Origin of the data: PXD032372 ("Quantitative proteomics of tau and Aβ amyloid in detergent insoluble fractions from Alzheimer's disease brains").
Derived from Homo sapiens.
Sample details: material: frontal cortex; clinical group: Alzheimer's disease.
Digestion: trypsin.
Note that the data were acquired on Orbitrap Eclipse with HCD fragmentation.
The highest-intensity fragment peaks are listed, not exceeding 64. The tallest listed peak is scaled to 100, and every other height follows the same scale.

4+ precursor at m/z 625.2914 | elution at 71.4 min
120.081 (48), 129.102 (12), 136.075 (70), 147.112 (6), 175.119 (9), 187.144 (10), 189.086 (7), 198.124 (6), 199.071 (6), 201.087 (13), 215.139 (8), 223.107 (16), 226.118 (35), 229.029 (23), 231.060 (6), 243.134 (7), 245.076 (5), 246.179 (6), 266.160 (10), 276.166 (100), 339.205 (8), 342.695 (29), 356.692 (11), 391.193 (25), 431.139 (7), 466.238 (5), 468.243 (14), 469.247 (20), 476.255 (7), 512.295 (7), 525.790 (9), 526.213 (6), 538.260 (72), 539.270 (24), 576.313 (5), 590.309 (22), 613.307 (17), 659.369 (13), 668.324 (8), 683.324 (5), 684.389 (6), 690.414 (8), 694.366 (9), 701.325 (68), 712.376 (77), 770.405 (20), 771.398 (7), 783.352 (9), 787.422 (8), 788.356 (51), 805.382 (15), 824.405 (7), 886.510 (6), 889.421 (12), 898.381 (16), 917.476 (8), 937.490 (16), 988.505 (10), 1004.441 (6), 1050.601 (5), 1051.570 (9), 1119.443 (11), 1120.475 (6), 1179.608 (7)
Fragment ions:
y2 276.17
b6 712.38
y4 538.26
imm Y 136.08
y5 701.33
y6 788.36
imm F 120.08
int PQ 226.12
y3 391.19
b10²⁺ 590.31
b8²⁺ 469.25
b5 613.31
b8 937.49
b14²⁺ 805.38
int PQLE 468.24
int AE 201.09
b6²⁺ 356.69
b2 266.16
y1 175.12
b6-H2O 694.37
b9²⁺ 525.79
int PQL 339.21
int LE-CO 215.14
int PQLEAE 668.32
int LE 243.13
int AEDD 431.14
b10 1179.61
int TS 189.09
int DD 231.06
int PQ-CO 198.12
y8 1004.44
int ED 245.08
b4 466.24
Proposed sequence: HKAEFVPQLEAEDDTSYFDTR - firm, 99%
Molecular formula: C110H160N28O39
Monoisotopic mass: 2497.1397 Da
Error: -1.3 ppm
Matched intensity: 71%
Bonds covered: 15 of 20
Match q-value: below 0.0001
Protein match: Microtubule-associated serine/threonine-protein kinase 3 (MAST3, O60307)
Protein positions: 651-671
Taxon: Homo sapiens
Order taken from the database: H1-K2, A3-E4, P7-Q8, A11-D13
Likely also present: KVEQGLDFAVQGQLDVK [z=3] - y1 147.11, y2 246.18, y6 659.37, b7 770.41, b8 917.48, b9 988.51